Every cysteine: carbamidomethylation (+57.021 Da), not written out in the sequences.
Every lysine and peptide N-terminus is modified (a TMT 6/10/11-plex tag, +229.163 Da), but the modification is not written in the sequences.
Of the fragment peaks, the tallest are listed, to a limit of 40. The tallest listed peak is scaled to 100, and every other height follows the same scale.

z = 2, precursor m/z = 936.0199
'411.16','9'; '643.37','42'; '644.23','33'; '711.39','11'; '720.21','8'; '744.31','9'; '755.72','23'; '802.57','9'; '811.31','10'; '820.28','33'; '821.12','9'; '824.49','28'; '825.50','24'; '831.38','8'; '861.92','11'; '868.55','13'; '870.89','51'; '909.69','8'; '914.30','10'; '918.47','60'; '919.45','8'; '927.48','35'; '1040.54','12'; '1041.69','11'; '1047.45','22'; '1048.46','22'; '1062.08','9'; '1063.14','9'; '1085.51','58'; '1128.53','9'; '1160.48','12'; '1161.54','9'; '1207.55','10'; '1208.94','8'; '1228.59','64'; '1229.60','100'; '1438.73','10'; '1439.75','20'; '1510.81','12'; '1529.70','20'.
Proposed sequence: IDGPVISESTPIAETI (prob. 85%)
Modifications: only the fixed ones; Calculated monoisotopic mass: 1870.0138 Da; Error: +6.1 ppm; Matched intensity: 28%; Bonds covered: 6 of 15; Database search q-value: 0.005; From protein: Lamina-associated polypeptide 2, isoforms beta/gamma (TMPO, P42167); Taxon: Homo sapiens
Annotation:
mz,ion
643.37,y(6)
711.39,b(5)
744.31,y(7)
824.49,b(6)
831.38,y(8)
1040.54,b(8)
1047.45,y(10)
1160.48,y(11)
1161.54,y(11) iso1
1228.59,b(10)
1438.73,b(12)
1510.81,y(15)-H2O

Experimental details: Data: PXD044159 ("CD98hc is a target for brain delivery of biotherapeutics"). Sample source (organism): Homo sapiens. Proteolysis: trypsin. Instrument used: Orbitrap Fusion. Fragmentation used: CID. Expect fragment mass errors of up to 0.5 m/z.